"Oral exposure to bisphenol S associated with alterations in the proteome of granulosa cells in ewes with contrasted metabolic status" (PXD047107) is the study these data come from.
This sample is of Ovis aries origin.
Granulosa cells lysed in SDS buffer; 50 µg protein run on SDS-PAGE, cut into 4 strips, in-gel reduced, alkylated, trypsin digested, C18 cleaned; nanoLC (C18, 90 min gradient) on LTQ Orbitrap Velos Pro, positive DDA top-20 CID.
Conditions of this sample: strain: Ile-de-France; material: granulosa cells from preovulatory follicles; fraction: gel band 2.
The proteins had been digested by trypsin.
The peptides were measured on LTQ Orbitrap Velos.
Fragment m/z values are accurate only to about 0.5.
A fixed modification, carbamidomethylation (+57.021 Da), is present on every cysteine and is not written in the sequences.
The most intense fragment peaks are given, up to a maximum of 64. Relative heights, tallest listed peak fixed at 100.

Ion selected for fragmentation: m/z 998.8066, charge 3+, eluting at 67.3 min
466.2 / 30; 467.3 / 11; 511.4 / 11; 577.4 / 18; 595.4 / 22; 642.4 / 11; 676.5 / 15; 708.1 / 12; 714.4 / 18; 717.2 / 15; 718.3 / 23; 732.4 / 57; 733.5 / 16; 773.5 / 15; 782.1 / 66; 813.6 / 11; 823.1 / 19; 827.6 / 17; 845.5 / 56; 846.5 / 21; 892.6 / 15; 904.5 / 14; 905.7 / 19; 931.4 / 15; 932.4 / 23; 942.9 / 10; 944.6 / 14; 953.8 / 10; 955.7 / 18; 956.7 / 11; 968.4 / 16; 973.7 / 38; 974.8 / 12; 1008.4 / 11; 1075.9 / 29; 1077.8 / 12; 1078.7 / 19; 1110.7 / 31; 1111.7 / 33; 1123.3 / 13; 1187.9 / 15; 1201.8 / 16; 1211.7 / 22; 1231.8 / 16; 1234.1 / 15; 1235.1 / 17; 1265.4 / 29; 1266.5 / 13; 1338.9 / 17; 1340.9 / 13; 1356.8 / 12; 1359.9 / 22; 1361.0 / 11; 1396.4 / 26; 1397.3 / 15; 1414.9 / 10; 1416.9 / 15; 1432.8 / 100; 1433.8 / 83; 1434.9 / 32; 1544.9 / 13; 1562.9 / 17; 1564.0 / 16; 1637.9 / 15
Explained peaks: b12 at 1432.8 | b12 13C at 1433.8 | y13^2 at 782.1 | y6 at 732.4 | y7 at 845.5 | y8 at 973.7 | y9 at 1110.7 | y4 at 466.2 | b18^2 at 1075.9 | b21^2 at 1265.4 | b23^2 at 1396.4 | y10 at 1211.7 | y5 at 595.4 | y7 13C at 846.5 | y20^3 at 823.1 | y6-18 at 714.4 | y5-18 at 577.4 | y7-18 at 827.6 | y13 at 1562.9 | b22^2 at 1338.9 | y13 13C at 1564.0 | y6 13C at 733.5 | y20^2 at 1234.1 | b6 at 676.5 | b15^2 at 892.6 | b12^2 at 717.2 | y22^3 at 904.5 | b19-18^2 at 1123.3 | b12-18^2 at 708.1 | y8 13C at 974.8 | b5-18 at 511.4 | y4 13C at 467.3 | b16^2 at 942.9
Hits:
* GNLEDFFHRNSDGFFTHKLHEFDGK [0.99]
PTMs: none
Explained intensity: 64%
Backbone bonds with an ion: 13 of 24
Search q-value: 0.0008
Measured neutral mass: 2993.398 Da
Stretches of unproven order: G1-L3, E4-D5, F7-D12, G13-F15, G24-K25